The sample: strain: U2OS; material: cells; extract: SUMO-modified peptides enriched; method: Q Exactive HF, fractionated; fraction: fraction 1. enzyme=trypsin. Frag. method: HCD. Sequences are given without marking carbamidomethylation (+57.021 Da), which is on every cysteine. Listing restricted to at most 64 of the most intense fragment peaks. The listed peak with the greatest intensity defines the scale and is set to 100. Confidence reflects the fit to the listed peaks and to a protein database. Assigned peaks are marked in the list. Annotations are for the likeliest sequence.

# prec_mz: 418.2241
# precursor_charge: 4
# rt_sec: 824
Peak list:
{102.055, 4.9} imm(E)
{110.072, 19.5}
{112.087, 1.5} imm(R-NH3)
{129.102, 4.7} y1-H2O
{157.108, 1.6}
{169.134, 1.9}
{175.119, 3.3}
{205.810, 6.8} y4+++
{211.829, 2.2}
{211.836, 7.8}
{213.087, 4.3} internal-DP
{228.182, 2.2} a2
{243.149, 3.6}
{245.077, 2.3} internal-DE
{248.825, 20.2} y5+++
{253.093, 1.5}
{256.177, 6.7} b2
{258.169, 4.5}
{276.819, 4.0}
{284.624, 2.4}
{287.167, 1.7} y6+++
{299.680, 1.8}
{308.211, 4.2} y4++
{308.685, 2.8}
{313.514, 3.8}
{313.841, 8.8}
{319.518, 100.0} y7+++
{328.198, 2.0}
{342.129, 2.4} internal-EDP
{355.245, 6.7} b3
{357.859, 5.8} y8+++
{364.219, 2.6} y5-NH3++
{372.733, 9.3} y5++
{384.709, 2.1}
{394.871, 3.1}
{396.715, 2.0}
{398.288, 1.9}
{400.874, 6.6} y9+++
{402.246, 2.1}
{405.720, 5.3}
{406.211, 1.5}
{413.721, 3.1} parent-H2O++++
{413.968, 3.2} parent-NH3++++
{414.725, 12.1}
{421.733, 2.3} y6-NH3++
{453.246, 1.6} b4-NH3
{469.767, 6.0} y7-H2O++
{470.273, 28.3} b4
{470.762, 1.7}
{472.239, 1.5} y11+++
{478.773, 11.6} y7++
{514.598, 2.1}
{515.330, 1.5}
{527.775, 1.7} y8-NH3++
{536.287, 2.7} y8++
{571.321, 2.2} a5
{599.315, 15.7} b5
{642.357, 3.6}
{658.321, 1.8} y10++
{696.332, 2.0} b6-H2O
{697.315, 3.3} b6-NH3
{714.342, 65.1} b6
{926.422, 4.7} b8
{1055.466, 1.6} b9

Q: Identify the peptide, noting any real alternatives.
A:
1. RVVDEDPDERRRK, 0.99

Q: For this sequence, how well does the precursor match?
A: The theoretical m/z is 418.2237, which gives an error of +1.0 ppm.